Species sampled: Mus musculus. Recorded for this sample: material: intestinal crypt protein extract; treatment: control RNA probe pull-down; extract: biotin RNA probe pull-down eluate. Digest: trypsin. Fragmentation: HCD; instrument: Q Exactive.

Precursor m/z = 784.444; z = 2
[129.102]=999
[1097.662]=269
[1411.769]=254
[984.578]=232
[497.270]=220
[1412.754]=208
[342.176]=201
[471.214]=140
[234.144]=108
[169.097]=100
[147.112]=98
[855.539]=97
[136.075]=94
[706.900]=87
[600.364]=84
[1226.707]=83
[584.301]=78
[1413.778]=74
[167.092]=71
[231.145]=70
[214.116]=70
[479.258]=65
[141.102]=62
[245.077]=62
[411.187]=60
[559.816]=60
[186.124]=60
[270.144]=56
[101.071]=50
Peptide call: (+57.02)-VGQEIEVRPGIVSK
Match confidence: probable, 90%
Modified residues: carbamidomethylation on the N-terminus | Formula: C68H118N20O22 | Calculated monoisotopic mass: 1566.8730 Da | Explained intensity: 69% | Backbone bonds with an ion: 9 of 13 | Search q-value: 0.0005 | Precursor neutral mass: 1566.873 Da
Matched peaks: a(1) = 129.102; y(10) = 1097.662; y(13) = 1411.769; y(9) = 984.578; b(3) = 342.176; b(4) = 471.214; y(2) = 234.144; y(1) = 147.112; y(8) = 855.539; y(6) = 600.364; y(11) = 1226.707; b(5) = 584.301; b(2) = 214.116; a(2) = 186.124; Imm-Q = 101.071